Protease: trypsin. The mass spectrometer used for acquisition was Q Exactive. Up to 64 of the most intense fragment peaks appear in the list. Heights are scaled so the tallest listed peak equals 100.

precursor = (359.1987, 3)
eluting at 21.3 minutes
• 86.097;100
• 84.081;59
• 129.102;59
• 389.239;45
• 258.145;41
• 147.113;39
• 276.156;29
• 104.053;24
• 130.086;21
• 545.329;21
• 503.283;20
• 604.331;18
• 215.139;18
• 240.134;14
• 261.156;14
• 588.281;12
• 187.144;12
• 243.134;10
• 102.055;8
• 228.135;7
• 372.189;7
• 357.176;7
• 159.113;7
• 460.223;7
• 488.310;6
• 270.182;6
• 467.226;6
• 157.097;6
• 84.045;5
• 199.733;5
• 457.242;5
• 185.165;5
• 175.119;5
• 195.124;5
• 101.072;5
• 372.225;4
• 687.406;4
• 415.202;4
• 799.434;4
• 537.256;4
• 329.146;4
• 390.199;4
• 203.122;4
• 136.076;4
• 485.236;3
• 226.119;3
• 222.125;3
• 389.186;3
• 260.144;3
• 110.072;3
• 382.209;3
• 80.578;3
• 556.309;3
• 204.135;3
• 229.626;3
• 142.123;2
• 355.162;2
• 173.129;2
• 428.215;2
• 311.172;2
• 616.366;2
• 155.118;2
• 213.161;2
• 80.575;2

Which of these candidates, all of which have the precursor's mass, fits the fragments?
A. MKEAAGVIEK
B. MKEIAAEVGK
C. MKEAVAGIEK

A fits best. Matched fragment ions of the b and y series: 12 for A, 6 for B and 9 for C.

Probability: 0.99
Labelled peaks:
y_1	147.113
y_2	276.156
y_3	389.239
y_3^2+	195.124
y_4	488.310
y_5	545.329
y_6	616.366
y_7	687.406
b_2	260.144
b_3	389.186
b_4	460.223
b_6	588.281
y_1-H2O	129.102
y_1-NH3	130.086
y_2-H2O	258.145
internal GV	157.097
internal VI-CO	185.165
internal VI	213.161
internal IE-CO	215.139
internal AGV	228.135
internal IE	243.134
internal GVI	270.182
internal EAAG	329.146
imm. E-H2O	84.045
imm. K-NH3	84.081
imm. L/I	86.097
imm. E	102.055
imm. M	104.053